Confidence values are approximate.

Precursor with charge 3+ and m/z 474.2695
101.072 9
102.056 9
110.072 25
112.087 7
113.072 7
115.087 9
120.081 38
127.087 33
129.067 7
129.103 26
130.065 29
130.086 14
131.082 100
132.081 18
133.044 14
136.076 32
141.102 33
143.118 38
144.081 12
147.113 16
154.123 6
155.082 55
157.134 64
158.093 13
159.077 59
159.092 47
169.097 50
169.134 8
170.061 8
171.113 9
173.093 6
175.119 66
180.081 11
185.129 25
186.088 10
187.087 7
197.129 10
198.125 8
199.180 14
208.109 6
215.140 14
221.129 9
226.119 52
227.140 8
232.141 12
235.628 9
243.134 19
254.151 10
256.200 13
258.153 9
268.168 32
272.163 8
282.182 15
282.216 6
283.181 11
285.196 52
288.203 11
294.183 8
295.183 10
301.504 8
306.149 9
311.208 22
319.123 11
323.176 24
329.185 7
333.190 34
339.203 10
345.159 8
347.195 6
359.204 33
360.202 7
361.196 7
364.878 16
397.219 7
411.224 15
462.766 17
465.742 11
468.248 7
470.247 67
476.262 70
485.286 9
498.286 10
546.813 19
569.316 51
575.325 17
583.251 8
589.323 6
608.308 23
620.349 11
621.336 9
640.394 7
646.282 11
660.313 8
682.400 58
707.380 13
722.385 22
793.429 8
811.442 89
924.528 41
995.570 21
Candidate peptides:
- SALGPALELVHTGR (99%)
Elemental formula: C62H105N19O19 | Calculated mass: 1419.7834 Da | Error: +2.3 ppm | Bond coverage: 12 of 13 | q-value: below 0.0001 | Protein: ROK family protein (OGH68_04140, A0ABY6I177) | Protein positions: 17-30 | Measured neutral mass: 1419.787 Da
Ion assignments:
102.056 imm E
110.072 imm H
112.087 imm R-17
131.082 a2
158.093 y1-17
159.077 b2
175.119 y1
226.119 internal GPA
232.141 y2
235.628 y4^2
254.151 b3-18
268.168 internal LGP
272.163 b3
282.182 internal PAL
329.185 b4
333.190 y3
339.203 internal ALGP
397.219 y7-18^2
411.224 internal PALE
462.766 y8^2
470.247 y4
498.286 y9^2
546.813 y10^2
569.316 y5
575.325 y11^2
682.400 y6
793.429 y7-18
811.442 y7
924.528 y8
995.570 y9

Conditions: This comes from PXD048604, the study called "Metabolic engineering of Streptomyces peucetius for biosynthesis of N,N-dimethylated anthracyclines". The biological source of the sample is Streptomyces peucetius subsp. caesius. Proteins were proteolysed with trypsin. MS/MS on Q Exactive HF, fragmentation by HCD.